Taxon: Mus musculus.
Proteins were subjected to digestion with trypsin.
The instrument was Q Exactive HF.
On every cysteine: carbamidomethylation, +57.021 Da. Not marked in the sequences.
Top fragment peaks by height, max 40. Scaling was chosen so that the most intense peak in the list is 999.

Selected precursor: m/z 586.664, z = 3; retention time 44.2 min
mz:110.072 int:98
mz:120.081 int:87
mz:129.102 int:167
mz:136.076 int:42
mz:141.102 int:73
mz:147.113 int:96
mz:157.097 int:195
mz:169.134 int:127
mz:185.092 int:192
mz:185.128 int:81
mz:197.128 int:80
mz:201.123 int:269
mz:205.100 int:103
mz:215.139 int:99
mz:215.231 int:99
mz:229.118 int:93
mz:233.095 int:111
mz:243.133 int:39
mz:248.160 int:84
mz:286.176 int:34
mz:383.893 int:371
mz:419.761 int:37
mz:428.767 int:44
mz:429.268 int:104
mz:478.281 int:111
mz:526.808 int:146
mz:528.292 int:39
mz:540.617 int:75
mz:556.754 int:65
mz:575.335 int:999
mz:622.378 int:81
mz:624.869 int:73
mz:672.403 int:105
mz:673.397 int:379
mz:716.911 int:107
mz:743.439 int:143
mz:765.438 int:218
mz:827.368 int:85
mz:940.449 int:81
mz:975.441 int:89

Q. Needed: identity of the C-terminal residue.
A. That is arginine (R).

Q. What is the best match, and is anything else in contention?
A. EVPSPVPPPHVPPRPR [0.99]

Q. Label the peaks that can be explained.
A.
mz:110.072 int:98 imm H
mz:120.081 int:87 unknown
mz:129.102 int:167 unknown
mz:136.076 int:42 unknown
mz:141.102 int:73 unknown
mz:147.113 int:96 unknown
mz:157.097 int:195 PS-CO internal
mz:169.134 int:127 VP-CO internal
mz:185.092 int:192 PS internal
mz:185.128 int:81 unknown
mz:197.128 int:80 VP internal
mz:201.123 int:269 a2
mz:205.100 int:103 unknown
mz:215.139 int:99 unknown
mz:215.231 int:99 unknown
mz:229.118 int:93 b2
mz:233.095 int:111 unknown
mz:243.133 int:39 unknown
mz:248.160 int:84 unknown
mz:286.176 int:34 unknown
mz:383.893 int:371 unknown
mz:419.761 int:37 unknown
mz:428.767 int:44 unknown
mz:429.268 int:104 unknown
mz:478.281 int:111 y8^2
mz:526.808 int:146 y9^2
mz:528.292 int:39 PPPHV internal
mz:540.617 int:75 unknown
mz:556.754 int:65 unknown
mz:575.335 int:999 y10^2
mz:622.378 int:81 y5
mz:624.869 int:73 y11^2
mz:672.403 int:105 unknown
mz:673.397 int:379 y12^2
mz:716.911 int:107 y13^2
mz:743.439 int:143 unknown
mz:765.438 int:218 y14^2
mz:827.368 int:85 unknown
mz:940.449 int:81 unknown
mz:975.441 int:89 unknown

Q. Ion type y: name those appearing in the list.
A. y5, y8, y9, y10, y11, y12, y13 and y14.

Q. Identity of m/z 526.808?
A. The ion y9^2 gives the peak at m/z 526.808; it corresponds to the last 9 residues (PPHVPPRPR), charge 2+.

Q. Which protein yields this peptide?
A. Sorbin and SH3 domain-containing protein 2 (Sorbs2, Q3UTJ2), residues 248 to 263.